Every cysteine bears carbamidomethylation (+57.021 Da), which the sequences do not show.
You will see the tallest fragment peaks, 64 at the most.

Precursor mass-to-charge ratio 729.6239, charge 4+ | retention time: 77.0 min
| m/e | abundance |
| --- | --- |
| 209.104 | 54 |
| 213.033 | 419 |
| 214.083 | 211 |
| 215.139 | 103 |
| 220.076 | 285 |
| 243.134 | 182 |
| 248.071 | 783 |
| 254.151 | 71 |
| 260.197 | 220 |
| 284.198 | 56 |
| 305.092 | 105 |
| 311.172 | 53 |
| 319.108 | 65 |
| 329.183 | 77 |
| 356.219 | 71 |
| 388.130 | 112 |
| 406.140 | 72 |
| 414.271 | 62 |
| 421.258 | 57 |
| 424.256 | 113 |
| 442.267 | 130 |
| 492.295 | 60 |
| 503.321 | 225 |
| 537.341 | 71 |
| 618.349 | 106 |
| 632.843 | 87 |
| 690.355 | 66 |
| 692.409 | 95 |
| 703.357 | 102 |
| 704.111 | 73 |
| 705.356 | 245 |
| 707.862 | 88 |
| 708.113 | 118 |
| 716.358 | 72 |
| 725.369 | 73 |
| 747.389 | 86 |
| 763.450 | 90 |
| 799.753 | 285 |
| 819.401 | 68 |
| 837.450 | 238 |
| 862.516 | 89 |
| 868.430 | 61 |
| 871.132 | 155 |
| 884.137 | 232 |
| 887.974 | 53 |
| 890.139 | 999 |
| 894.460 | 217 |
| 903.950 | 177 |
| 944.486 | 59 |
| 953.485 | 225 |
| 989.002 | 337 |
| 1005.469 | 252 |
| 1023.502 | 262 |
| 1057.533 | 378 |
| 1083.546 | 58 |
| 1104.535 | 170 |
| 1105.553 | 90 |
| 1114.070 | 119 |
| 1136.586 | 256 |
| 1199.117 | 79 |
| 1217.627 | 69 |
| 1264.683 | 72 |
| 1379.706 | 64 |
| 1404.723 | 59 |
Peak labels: 260.197 (y2), 503.321 (y5), 618.349 (y6), 747.389 (y7), 894.460 (y8), 1023.502 (y9), 1136.586 (y10), 1264.683 (y11), 632.843 (y11^2), 1379.706 (y12), 690.355 (y12^2), 868.430 (y15^2), 903.950 (y16^2), 953.485 (y17^2), 989.002 (y18^2), 1057.533 (y19^2), 705.356 (y19^3), 1114.070 (y20^2), 1199.117 (y22^2), 799.753 (y22^3), 837.450 (y23^3), 871.132 (y24^3), 890.139 (y25^3), 707.862 (y26^4), 248.071 (b2), 305.092 (b3), 406.140 (b4), 215.139 (y4-NH3^2), 944.486 (y17-H2O^2), 1105.553 (y20-NH3^2), 388.130 (b4-H2O), 220.076 (a2), 725.369 (prec-NH3^4), 209.104 (int HA), 243.134 (int LE), 284.198 (int IGL), 319.108 (int CGT), 329.183 (int GTIG), 421.258 (int GLIH), 708.113 (y26^4 isotope)
Sequence: SCGTIGLIHAVANNQDKLEFEDGSVLK (99%)
PTMs: only the fixed ones
Theoretical neutral mass: 2914.4495 Da
Precursor mass error: +5.8 ppm
Share of listed intensity explained: 73%
Cleavages seen: 20 of 26
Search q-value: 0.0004
From protein: Ubiquitin carboxyl-terminal hydrolase isozyme L1 (Uchl1, Q9R0P9)
Residues: 89-115
Protein's organism: Mus musculus
Termini: one end was not made by the enzyme
Order not shown by the fragments: G6-L7, N13-Q15, G23-V25, L26-K27

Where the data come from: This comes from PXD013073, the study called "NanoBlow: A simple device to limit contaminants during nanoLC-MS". Sampled organism(s): Mus musculus. Digestion of the proteins employed trypsin. The instrument in this experiment was Q Exactive; ions were fragmented by HCD.